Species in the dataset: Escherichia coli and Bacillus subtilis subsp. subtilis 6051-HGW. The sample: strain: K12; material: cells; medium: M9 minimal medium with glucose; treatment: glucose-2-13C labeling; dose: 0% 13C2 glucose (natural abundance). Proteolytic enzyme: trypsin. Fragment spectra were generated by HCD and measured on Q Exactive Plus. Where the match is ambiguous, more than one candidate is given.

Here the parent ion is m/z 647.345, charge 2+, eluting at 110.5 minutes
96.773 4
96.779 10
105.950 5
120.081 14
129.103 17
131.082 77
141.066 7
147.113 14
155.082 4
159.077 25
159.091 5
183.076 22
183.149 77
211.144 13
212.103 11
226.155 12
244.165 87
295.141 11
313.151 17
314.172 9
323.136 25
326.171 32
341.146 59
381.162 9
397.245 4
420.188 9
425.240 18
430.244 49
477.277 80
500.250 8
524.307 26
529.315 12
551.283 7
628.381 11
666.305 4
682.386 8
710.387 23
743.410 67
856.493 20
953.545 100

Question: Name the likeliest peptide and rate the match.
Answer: (pyro)-QAGTPIDVVWPK
Confidence: firm

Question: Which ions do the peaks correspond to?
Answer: {"y1": 147.11, "y2": 244.17, "y3": 430.24, "y4": 529.32, "y5": 628.38, "y6": 743.41, "y7": 856.49, "y8": 953.55, "y8++": 477.28, "b2": 183.08, "b4": 341.15, "b6": 551.28, "b7": 666.31, "y1-H2O": 129.10, "y2-H2O": 226.16, "b4-H2O": 323.14, "b5-H2O": 420.19, "a2": 155.08, "a3": 212.10, "a4": 313.15, "internal GT-CO": 131.08, "internal GT-H2O": 141.07, "internal GT": 159.08, "internal PI-CO": 183.15, "internal PI": 211.14, "internal DVV": 314.17, "internal PID": 326.17, "internal PIDV": 425.24, "internal DVVW": 500.25, "internal PIDVV": 524.31, "internal PIDVVW": 710.39, "immonium W": 159.09}